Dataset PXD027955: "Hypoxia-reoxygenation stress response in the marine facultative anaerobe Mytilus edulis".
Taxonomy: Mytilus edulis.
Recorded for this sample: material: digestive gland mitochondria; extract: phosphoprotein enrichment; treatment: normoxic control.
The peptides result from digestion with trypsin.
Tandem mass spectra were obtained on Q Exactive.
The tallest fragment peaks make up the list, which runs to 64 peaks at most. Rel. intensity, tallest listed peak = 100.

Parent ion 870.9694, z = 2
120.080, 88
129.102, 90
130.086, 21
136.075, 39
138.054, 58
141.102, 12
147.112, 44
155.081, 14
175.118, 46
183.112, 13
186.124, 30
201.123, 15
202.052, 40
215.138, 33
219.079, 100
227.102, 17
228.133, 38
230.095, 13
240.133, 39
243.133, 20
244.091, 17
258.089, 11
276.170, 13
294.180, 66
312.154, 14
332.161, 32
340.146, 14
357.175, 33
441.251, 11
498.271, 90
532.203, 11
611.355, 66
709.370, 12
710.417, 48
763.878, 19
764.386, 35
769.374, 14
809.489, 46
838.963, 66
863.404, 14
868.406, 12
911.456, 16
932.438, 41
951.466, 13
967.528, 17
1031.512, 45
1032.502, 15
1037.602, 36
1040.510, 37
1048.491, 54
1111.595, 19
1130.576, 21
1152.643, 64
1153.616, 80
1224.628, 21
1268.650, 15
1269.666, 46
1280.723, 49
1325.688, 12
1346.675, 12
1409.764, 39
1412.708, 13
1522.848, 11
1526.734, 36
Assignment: AM[Oxidation]IEKDEVVVIGFFK
Chance of being right: 0.99
Competing matches: nothing close
Mods: oxidation on M2
Chemical formula: C81H129N17O23S
Share of listed intensity explained: 49%
Protein: Protein disulfide-isomerase (MEDL_49254, A0A8S3TYR7)
Location: 144-158
Measured neutral mass: 1739.924 Da
Order not fixed by the main ion series: A1-M2, K5-D6, E7-V8
What each peak is:
120.080, 88 imm F
129.102, 90 y1-H2O
130.086, 21 y1-NH3
136.075, 39 ?
138.054, 58 ?
141.102, 12 ?
147.112, 44 y1
155.081, 14 b2-CH4SO
175.118, 46 ?
183.112, 13 ?
186.124, 30 ?
201.123, 15 ?
202.052, 40 ?
215.138, 33 ?
219.079, 100 b2
227.102, 17 ?
228.133, 38 ?
230.095, 13 ?
240.133, 39 ?
243.133, 20 ?
244.091, 17 ?
258.089, 11 ?
276.170, 13 y2-H2O
294.180, 66 y2
312.154, 14 ?
332.161, 32 b3
340.146, 14 ?
357.175, 33 ?
441.251, 11 y3
498.271, 90 y4
532.203, 11 ?
611.355, 66 y5
709.370, 12 ?
710.417, 48 y6
763.878, 19 ?
764.386, 35 ?
769.374, 14 b7-CH4SO
809.489, 46 y7
838.963, 66 p-CH4SO²⁺
863.404, 14 ?
868.406, 12 ?
911.456, 16 ?
932.438, 41 b8
951.466, 13 ?
967.528, 17 ?
1031.512, 45 b9
1032.502, 15 ?
1037.602, 36 y9
1040.510, 37 ?
1048.491, 54 ?
1111.595, 19 ?
1130.576, 21 b10
1152.643, 64 ?
1153.616, 80 ?
1224.628, 21 ?
1268.650, 15 ?
1269.666, 46 ?
1280.723, 49 y11
1325.688, 12 ?
1346.675, 12 ?
1409.764, 39 y12
1412.708, 13 ?
1522.848, 11 y13
1526.734, 36 ?
Likely co-fragmented peptide: EISSTALEFSYLPER [z=2] - y1 at 175.118; b2 at 243.133; y7 at 911.456; y8 at 1040.510; y10 at 1224.628; y12 at 1412.708